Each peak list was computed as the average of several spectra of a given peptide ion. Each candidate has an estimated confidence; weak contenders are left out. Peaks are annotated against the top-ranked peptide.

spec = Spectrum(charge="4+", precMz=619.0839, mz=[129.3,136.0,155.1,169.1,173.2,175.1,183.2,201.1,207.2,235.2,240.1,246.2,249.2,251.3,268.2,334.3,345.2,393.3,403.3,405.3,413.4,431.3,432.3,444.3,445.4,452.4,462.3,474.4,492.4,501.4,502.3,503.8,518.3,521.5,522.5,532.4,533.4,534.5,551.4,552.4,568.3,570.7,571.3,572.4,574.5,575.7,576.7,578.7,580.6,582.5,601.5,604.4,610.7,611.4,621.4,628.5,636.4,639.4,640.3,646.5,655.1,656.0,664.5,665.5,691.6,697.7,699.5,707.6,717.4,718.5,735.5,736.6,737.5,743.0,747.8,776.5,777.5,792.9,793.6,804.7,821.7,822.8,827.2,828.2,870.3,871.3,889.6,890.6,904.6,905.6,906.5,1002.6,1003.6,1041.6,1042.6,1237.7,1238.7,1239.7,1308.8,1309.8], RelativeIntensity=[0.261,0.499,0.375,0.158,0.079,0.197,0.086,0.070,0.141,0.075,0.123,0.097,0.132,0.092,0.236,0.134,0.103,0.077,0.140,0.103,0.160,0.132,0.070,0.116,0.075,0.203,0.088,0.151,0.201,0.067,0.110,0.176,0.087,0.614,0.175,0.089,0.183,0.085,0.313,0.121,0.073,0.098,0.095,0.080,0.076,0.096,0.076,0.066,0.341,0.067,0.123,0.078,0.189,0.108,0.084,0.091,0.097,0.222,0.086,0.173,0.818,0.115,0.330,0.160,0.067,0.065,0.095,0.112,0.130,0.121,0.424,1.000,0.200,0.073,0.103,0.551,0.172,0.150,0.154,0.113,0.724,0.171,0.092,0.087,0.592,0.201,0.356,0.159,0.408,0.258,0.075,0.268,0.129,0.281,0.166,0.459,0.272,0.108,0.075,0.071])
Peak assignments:
246.2 → y2 +AR
345.2 → y3 +V
173.2 → y3^2
492.4 → y4 +F
639.4 → y5 +F
776.5 → y6 +H
904.6 → y7 +Q
1041.6 → y8 +H
521.5 → y8^2
1237.7 → y10 +PV
1308.8 → y11 +A
655.1 → y11^2
736.6 → y12^2 +Y
821.7 → y14^2 +GL
870.3 → y15^2 +P
580.6 → y15^3
604.4 → y16^3 +A
551.4 → b5
664.5 → b6 +I
735.5 → b7 +A
889.6 → b9 +PG
1002.6 → b10 +L
474.4 → y4-H2O
621.4 → y5-H2O
533.4 → b5-H2O
646.5 → b6-H2O
574.5 → b11-H2O^2
636.4 → a6
175.1 → y1 or b3^2
136.0 → Imm-Y
534.5 → b5-H2O 13C
552.4 → b5 13C
640.3 → y5 13C
665.5 → b6 13C
777.5 → y6 13C
890.6 → b9 13C
1003.6 → b10 13C
1042.6 → y8 13C
1238.7 → y10 13C
1309.8 → y11 13C
Sequence: KYGTTIAPGLYAPVHQHFFVAR
Confidence: almost certain, 99%
Other candidates: none
Order taken from the database: K1-T5, P13-V14, A21-R22

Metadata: In terms of species, the sample is from Zea mays. Fragmentation = HCD. Fragment m/z values are accurate only to about 0.5.